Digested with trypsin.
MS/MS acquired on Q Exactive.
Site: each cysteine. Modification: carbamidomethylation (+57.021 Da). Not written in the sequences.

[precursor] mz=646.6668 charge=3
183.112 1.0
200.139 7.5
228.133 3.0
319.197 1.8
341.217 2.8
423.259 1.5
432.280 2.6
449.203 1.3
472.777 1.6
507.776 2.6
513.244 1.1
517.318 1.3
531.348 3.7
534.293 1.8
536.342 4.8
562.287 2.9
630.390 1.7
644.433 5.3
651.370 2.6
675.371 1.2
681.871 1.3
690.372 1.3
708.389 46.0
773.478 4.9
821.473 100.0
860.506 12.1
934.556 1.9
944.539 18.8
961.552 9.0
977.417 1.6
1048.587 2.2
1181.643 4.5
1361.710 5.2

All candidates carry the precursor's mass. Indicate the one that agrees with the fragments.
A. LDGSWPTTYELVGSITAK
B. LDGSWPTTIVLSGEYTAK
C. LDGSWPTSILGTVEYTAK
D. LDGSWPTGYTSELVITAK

Option D: LDGSWPTGYTSELVITAK. b and y ions matched to peaks: 4 for A, 3 for B, 3 for C and 9 for D.

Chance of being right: 0.99
Fragment assignments: y2-H2O 200.139, y3 319.197, y4 432.280, y5 531.348, y6 644.433, y13(2+) 690.372, y7 773.478, y8 860.506, y9 961.552, y11 1181.643